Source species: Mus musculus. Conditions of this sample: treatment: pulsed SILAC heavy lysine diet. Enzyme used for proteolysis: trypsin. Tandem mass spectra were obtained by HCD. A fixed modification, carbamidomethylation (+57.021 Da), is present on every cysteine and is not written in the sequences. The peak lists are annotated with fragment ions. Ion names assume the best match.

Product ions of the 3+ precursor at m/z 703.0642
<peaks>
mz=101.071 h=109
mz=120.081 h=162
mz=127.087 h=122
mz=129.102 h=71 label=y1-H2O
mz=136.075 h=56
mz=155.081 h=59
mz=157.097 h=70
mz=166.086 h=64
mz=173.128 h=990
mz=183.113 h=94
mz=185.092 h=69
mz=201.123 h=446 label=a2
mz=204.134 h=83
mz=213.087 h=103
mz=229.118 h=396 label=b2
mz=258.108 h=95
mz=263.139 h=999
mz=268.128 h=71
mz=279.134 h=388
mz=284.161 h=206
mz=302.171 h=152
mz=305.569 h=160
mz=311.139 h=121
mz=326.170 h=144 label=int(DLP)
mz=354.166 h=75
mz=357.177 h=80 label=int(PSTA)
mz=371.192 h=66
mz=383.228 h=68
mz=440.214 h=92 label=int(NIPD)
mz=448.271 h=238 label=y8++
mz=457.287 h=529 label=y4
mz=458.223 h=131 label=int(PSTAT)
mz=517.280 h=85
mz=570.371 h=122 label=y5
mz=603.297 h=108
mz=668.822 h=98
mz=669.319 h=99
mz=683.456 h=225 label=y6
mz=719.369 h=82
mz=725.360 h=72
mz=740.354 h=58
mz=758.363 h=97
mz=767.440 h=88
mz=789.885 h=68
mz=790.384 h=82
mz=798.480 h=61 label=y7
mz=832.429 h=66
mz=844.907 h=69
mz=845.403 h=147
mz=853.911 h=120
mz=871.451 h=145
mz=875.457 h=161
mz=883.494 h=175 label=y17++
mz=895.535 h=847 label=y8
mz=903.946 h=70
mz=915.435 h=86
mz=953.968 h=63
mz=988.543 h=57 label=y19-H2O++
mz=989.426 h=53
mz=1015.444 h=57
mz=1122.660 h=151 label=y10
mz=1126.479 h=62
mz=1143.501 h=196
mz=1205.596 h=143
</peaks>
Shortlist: {"LDLPSTATSVNIPDLLPGRK": "high"}
Mods: none
Matched intensity: 36%
Bond coverage: 8 of 19
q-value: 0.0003
Species: Mus musculus
Peptide ends: one end was not made by the enzyme
Order taken from the database: L1-D2, P4-V10, N11-I12, P17-K20